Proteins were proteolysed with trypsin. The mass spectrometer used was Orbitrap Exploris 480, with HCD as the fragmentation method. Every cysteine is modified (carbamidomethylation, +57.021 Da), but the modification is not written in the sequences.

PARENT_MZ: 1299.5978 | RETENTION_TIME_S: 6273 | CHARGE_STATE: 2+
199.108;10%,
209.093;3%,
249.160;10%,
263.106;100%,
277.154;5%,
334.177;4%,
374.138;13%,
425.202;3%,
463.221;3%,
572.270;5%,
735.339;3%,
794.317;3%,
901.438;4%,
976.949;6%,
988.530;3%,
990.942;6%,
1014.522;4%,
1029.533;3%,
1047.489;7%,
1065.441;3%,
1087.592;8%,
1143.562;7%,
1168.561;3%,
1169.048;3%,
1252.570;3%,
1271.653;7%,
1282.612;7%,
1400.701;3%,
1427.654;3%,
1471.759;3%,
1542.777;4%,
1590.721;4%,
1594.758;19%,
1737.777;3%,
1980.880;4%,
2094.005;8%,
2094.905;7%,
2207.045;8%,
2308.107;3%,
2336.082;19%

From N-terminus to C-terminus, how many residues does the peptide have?
22 amino acid residues.

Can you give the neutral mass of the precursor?
A neutral mass of 2597.181 Da follows from (m/z − 1.00728) × 2.

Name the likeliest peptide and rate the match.
IYGESEDAAEKPHYFGWLIEPM[+15.9949]
P(correct): 0.98
Other contenders: none found

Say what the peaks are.
- y2-CH4SO, 199.108
- a2, 249.160
- y2, 263.106
- b2, 277.154
- b3, 334.177
- y3-H2O, 374.138
- b4, 463.221
- b7, 794.317
- b17++, 990.942
- b18++, 1047.489
- b10, 1065.441
- b20++, 1168.561
- b13, 1427.654
- b14, 1590.721
- b15, 1737.777
- b17, 1980.880
- b19, 2207.045
- a20, 2308.107
- b20, 2336.082

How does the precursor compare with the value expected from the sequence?
The deviation from the calculated m/z of 1299.5965 is +1.0 ppm.

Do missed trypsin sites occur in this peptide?
It has none.

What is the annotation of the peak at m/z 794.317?
m/z 794.317 is identified as b7, representing the first 7 residues (IYGESED), charge 1+.